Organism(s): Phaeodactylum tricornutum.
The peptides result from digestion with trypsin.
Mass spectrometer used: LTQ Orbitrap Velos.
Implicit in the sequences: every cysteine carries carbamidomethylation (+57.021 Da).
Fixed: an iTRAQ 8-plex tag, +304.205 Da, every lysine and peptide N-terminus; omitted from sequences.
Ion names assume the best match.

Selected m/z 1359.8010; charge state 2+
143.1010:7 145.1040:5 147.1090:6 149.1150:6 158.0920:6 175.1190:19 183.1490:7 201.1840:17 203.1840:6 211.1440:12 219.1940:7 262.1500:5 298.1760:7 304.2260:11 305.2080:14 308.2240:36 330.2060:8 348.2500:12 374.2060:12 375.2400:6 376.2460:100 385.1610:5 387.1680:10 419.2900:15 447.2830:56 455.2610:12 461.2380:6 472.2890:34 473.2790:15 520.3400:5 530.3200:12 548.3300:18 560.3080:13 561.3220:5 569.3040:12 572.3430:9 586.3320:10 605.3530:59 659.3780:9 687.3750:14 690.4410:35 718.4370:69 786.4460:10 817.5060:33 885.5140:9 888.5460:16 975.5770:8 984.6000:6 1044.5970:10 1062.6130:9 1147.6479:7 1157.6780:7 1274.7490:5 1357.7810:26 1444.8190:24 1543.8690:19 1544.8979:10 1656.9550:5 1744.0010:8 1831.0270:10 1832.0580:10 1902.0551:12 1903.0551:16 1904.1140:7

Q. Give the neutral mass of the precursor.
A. The value is 2717.587 Da, the product of (m/z − 1.00728) and 2.

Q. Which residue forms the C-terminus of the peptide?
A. R = arginine.

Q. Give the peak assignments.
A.
mz,ion
175.1190,y1 +R
262.1500,y2 +S
375.2400,y3 +L
472.2890,y4 +P
586.3320,y5 +N
687.3750,y6 +T
786.4460,y7 +V
885.5140,y8 +V
984.6000,y9 +V
1147.6479,y10 +Y
1357.7810,y12 +PI
1444.8190,y13 +S
1543.8690,y14 +V
1656.9550,y15 +I
1744.0010,y16 +S
1831.0270,y17 +S
1902.0551,y18 +A
376.2460,b1 +A
447.2830,b2 +A
548.3300,b3 +T
605.3530,b4 +G
718.4370,b5 +L
817.5060,b6 +V
888.5460,b7 +A
975.5770,b8 +S
1062.6130,b9 +S
1274.7490,b11 +IV
158.0920,y1-NH3
455.2610,y4-NH3
569.3040,y5-NH3
530.3200,b3-H2O
1044.5970,b9-H2O
1157.6780,b10-H2O
348.2500,a1
419.2900,a2
520.3400,a3
690.4410,a5
183.1490,PI-CO internal
211.1440,PI internal
298.1760,SPI internal
374.2060,PIY internal
461.2380,SPIY internal
572.3430,PIYVV internal
1903.0551,y18 M+1

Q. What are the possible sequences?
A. AATGLVASSIVSPIYVVVTNPLSR (90%)

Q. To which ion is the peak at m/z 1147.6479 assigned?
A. m/z 1147.6479 is due to y10, that is, the last 10 residues (YVVVTNPLSR), charge 1+.

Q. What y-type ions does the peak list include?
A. y1, y2, y3, y4, y5, y6, y7, y8, y9, y10, y12, y13, y14, y15, y16, y17 and y18.

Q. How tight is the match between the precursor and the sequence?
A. Against the calculated m/z of 1359.7890, the error is +8.8 ppm.